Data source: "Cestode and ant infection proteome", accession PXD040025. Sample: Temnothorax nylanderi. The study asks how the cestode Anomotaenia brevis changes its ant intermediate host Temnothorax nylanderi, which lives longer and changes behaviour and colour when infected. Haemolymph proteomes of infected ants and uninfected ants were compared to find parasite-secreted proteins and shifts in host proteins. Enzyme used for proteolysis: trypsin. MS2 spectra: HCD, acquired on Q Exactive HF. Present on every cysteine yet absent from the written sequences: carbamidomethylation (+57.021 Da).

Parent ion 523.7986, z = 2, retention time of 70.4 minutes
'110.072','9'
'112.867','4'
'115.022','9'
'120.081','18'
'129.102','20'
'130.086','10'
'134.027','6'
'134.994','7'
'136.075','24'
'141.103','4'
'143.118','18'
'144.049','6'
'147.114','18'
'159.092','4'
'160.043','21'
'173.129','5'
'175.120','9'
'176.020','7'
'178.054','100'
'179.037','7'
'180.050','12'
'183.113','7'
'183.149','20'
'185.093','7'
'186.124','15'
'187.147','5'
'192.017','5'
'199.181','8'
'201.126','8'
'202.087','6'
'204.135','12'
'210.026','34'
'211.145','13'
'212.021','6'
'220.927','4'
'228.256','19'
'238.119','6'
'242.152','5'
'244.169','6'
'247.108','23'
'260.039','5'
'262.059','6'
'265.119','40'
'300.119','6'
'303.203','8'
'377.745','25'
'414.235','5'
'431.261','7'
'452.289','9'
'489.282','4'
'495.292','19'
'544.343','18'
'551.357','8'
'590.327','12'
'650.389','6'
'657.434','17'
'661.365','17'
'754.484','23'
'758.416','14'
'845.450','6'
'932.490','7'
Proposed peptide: EYPLIQVGK, probability 0.99
Calculated monoisotopic mass: 1045.5808 Da
Matched intensity: 33%
Cleavages seen: 7 of 8
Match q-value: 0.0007
Measured neutral mass: 1045.583 Da
Residues whose order the peaks leave open: E1-Y2
Identified fragments: {"129.102": "y1-H2O", "130.086": "y1-NH3", "136.075": "imm Y", "147.114": "y1", "186.124": "y2-H2O", "204.135": "y2", "265.119": "a2", "303.203": "y3", "377.745": "y7 2+", "414.235": "y4-NH3", "431.261": "y4", "452.289": "internal PLIQ", "544.343": "y5", "551.357": "internal PLIQV", "657.434": "y6", "754.484": "y7"}